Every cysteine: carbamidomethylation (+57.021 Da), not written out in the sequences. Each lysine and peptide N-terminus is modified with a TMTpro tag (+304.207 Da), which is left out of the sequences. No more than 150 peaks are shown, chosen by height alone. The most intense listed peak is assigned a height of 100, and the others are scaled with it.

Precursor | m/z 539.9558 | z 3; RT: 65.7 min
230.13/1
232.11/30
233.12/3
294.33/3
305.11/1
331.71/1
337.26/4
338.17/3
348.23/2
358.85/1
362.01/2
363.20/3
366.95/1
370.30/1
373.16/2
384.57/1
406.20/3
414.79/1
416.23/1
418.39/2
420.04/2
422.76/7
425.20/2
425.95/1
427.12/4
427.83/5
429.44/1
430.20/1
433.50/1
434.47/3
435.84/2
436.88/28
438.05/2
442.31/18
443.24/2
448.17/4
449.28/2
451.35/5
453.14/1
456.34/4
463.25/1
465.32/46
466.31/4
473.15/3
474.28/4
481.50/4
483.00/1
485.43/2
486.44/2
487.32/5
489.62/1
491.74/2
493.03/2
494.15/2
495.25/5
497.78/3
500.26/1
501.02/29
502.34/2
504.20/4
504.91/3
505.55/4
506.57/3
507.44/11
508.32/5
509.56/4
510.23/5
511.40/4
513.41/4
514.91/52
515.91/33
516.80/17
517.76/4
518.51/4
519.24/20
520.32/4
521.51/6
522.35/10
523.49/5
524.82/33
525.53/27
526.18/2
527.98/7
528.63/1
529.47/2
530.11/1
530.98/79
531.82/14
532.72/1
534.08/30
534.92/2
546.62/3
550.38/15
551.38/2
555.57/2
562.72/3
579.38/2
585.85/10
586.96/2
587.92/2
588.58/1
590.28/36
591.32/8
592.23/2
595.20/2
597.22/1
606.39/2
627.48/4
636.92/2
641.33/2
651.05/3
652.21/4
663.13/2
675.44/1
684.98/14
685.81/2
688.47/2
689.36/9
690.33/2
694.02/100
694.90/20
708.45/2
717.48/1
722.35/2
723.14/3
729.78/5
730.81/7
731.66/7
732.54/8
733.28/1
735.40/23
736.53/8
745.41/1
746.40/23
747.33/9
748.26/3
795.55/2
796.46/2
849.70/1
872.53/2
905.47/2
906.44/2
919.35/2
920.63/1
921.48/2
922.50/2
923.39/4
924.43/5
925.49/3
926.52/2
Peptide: SLTEHGVAATDGR
ID confidence: confident
Mods: only the fixed ones | Precursor mass error: +0.8 ppm | Bond coverage: 8 of 12 | Species: Homo sapiens
Ion assignments:
* 232.11 = y2
* 436.88 = b5++
* 442.31 = y9++
* 448.17 = y4
* 465.32 = b6++
* 487.32 = b2-H2O
* 514.91 = b7++
* 519.24 = y5
* 520.32 = y5 isotope
* 534.08 = prec-H2O+++
* 550.38 = b8++
* 585.85 = b9++
* 590.28 = y6
* 591.32 = y6 isotope
* 606.39 = b3
* 684.98 = b11-H2O++
* 689.36 = y7
* 690.33 = y7 isotope
* 694.02 = b11++
* 735.40 = b4
* 736.53 = b4 isotope
* 746.40 = y8
* 747.33 = y8 isotope

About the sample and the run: The sample originates from Homo sapiens. Sample details: strain: HEK293A; material: cells; extract: streptavidin pulldown of biotinylated proteins; multiplexed conditions: Galphaq(Q209L)-TurboID, Galphaq(wild type)-TurboID, TurboID-CaaX control. The peptides come from proteins digested with trypsin. How were the spectra acquired? On Orbitrap Fusion, using CID. MS2 resolution: low (0.5 m/z tolerance).